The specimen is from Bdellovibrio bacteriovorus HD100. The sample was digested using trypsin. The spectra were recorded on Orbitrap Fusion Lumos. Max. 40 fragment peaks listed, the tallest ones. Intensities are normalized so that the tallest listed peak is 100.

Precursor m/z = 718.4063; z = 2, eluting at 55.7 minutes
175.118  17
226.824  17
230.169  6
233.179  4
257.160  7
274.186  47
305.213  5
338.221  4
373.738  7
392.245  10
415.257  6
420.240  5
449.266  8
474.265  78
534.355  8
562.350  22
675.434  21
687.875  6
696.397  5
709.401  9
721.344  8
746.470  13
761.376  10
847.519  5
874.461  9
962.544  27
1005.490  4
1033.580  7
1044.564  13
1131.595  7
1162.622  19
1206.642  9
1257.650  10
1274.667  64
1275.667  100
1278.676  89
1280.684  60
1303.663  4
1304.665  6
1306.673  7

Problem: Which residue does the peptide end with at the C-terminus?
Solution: R, arginine.

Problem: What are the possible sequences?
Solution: (+304.21)-SGILATDAEVR 0.99

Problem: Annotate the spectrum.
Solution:
  474.27 y4
  274.19 y2
  962.54 b7
  562.35 b3
  675.43 b4
  1162.62 b9
  175.12 y1
  1044.56 y10
  746.47 b5
  392.25 b1
  761.38 y7
  874.46 y8
  709.40 p-H2O 2+
  449.27 b2
  534.36 a3
  1033.58 b8
  257.16 y2-NH3
  847.52 b6
  305.21 cleaved tag

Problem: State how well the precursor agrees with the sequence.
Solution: The computed m/z is 718.4074; the error is therefore -1.6 ppm.

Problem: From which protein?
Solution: Uncharacterized protein (Bd2456, Q6MKE2), residues 109 to 119.

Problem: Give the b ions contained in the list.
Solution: b1, b2, b3, b4, b5, b6, b7, b8 and b9.